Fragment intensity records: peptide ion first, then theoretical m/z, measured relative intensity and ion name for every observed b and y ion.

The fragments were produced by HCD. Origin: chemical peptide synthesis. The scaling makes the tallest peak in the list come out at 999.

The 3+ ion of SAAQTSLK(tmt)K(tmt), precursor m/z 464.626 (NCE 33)
159.076	210	b_2
230.114	80	b_3
367.270	160	y_2^2
376.276	110	y_1
423.812	160	y_3^2
467.328	370	y_4^2
517.852	999	y_5^2
581.882	330	y_6^2
617.400	320	y_7^2

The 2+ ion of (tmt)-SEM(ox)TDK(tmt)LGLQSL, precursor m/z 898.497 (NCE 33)
132.102	21	y_1
219.134	21	y_2
317.202	208	b_1
347.193	73	y_3
446.245	343	b_2
517.298	21	y_5
583.810	177	b_6^2
593.280	52	b_3
640.352	406	b_7^2
668.863	250	b_8^2
694.328	31	b_4
725.405	489	b_9^2
789.434	999	b_10^2
809.355	468	b_5
832.950	500	b_11^2
987.640	677	y_7
1102.667	208	y_8
1166.613	21	b_6
1203.715	83	y_9
1350.750	42	y_10
1449.802	21	b_9
1479.793	21	y_11
1577.861	83	b_10

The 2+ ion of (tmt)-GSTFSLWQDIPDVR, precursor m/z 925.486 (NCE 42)
175.119	330	y_1
274.187	999	y_2
287.192	60	b_1
374.224	90	b_2
389.214	20	y_3
475.271	100	b_3
486.267	90	y_4
599.351	260	y_5
622.340	110	b_4
709.372	260	b_5
714.378	10	y_6
822.456	140	b_6
1008.535	30	b_7
1028.516	20	y_8
1136.594	10	b_8
1251.621	80	b_9

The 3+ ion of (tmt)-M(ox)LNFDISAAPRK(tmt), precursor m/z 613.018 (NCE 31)
315.218	30	y_3^2
350.737	20	y_4^2
376.276	40	y_1
377.206	50	b_1
386.256	30	y_5^2
429.772	30	y_6^2
486.314	999	y_7^2
543.827	20	y_8^2
604.333	40	b_3
617.361	40	y_9^2
629.430	20	y_3
674.383	80	y_10^2
730.925	170	y_11^2
751.401	20	b_4
771.504	10	y_5
858.536	30	y_6
866.428	230	b_5
971.620	20	y_7
979.512	20	b_6
1066.544	10	b_7
1086.647	10	y_8
1137.581	10	b_8
1208.618	10	b_9

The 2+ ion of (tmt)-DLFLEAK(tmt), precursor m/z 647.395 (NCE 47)
345.197	999	b_1
376.276	170	y_1
447.313	190	y_2
458.281	430	b_2
576.355	90	y_3
605.350	300	b_3
689.440	60	y_4
718.434	90	b_4
836.508	30	y_5
847.476	70	b_5
918.513	10	b_6
949.592	10	y_6

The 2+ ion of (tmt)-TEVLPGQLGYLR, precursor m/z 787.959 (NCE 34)
175.119	320	y_1
288.203	50	y_2
331.218	220	b_1
451.266	20	y_3
452.256	10	y_8^2
460.260	559	b_2
508.288	60	y_4
558.332	50	y_10^2
559.329	639	b_3
621.372	60	y_5
672.413	999	b_4
749.430	20	y_6
769.466	20	b_5
806.452	60	y_7
826.487	60	b_6
903.505	839	y_8
954.546	150	b_7
1016.589	260	y_9
1067.630	50	b_8
1115.657	240	y_10
1124.651	110	b_9
1244.700	190	y_11
1287.715	70	b_10
1400.799	80	b_11

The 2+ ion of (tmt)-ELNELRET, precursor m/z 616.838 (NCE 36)
120.066	50	y_1
249.108	20	y_2
359.213	290	b_1
405.209	50	y_3
472.297	190	b_2
492.787	420	b_6^2
518.293	549	y_4
557.309	200	b_7^2
586.340	749	b_3
647.336	50	y_5
715.382	999	b_4
761.379	80	y_6
828.466	220	b_5
874.463	240	y_7

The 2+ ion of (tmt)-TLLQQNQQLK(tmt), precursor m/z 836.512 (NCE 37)
331.218	869	b_1
376.276	769	y_1
444.302	999	b_2
489.360	440	y_2
557.386	739	b_3
617.418	260	y_3
685.445	529	b_4
745.477	200	y_4
813.503	300	b_5
859.520	300	y_5
927.546	220	b_6
987.578	200	y_6
1055.605	170	b_7
1115.637	190	y_7
1183.663	190	b_8
1228.721	130	y_8
1296.747	70	b_9
1341.805	90	y_9

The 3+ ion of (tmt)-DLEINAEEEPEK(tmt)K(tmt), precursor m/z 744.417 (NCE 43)
345.197	999	b_1
367.270	80	y_2^2
376.276	330	y_1
458.281	360	b_2
480.318	200	y_4^2
544.839	20	y_5^2
587.324	939	b_3
609.361	20	y_6^2
700.408	240	b_4
733.534	70	y_2
766.422	10	y_9^2
814.451	220	b_5
862.576	20	y_3
885.488	80	b_6
959.629	120	y_4
1014.531	60	b_7
1143.573	40	b_8
1272.616	20	b_9

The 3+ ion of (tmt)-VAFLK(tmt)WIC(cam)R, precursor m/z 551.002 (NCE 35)
175.119	569	y_1
329.239	260	b_1
335.150	60	y_2
400.276	110	b_2
448.234	40	y_3
496.289	80	y_5^2
509.347	999	b_5^2
547.344	150	b_3
552.831	70	y_6^2
602.386	679	b_6^2
626.365	150	y_7^2
634.313	70	y_4
658.928	619	b_7^2
660.428	50	b_4
661.884	490	y_8^2
738.944	380	b_8^2
991.571	20	y_5

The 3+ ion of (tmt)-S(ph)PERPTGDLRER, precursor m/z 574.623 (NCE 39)
175.119	999	y_1
287.177	490	y_4^2
304.162	100	y_2
390.186	230	b_4^2
397.169	330	b_1
472.251	110	y_8^2
550.302	60	y_9^2
573.347	210	y_4
575.261	330	b_8^2
623.264	50	b_3
663.350	160	y_11^2
943.496	60	y_8

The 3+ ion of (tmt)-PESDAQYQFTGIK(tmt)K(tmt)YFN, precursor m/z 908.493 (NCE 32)
579.358	300	y_5^2
635.900	200	y_6^2
664.411	599	y_7^2
714.934	500	y_8^2
788.469	399	y_9^2
800.450	300	y_4
852.498	300	y_10^2
857.420	999	b_6
934.030	200	y_11^2
962.514	599	b_13^2
1020.484	500	b_7
1148.542	399	b_8
1157.708	300	y_5
1295.611	100	b_9
1327.814	200	y_7
1428.861	200	y_8
1453.680	100	b_11

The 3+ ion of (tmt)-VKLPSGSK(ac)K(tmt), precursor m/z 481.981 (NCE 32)
229.170	30	b_2^2
273.694	140	y_2^2
317.210	120	y_3^2
334.239	40	b_4^2
345.721	70	y_4^2
376.276	899	y_1
377.755	20	b_5^2
389.237	70	y_5^2
406.266	20	b_6^2
437.763	939	y_6^2
449.782	20	b_7^2
457.334	999	b_2
494.305	80	y_7^2
546.381	310	y_2
570.418	939	b_3
633.413	180	y_3
690.435	360	y_4
754.502	50	b_5
777.467	420	y_5
874.520	180	y_6
898.556	20	b_7

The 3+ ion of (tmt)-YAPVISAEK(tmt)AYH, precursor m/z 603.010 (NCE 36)
156.077	999	y_1
319.140	240	y_2
374.221	30	y_4^2
390.177	100	y_3
393.234	170	b_1
464.271	739	b_2
517.777	60	y_7^2
561.323	100	b_3
660.392	869	b_4
672.380	40	y_10^2
709.426	250	b_9^2
744.945	380	b_10^2
747.435	90	y_4
773.476	180	b_5
826.477	310	b_11^2
860.508	60	b_6
876.478	80	y_5
947.515	70	y_6
1034.547	170	y_7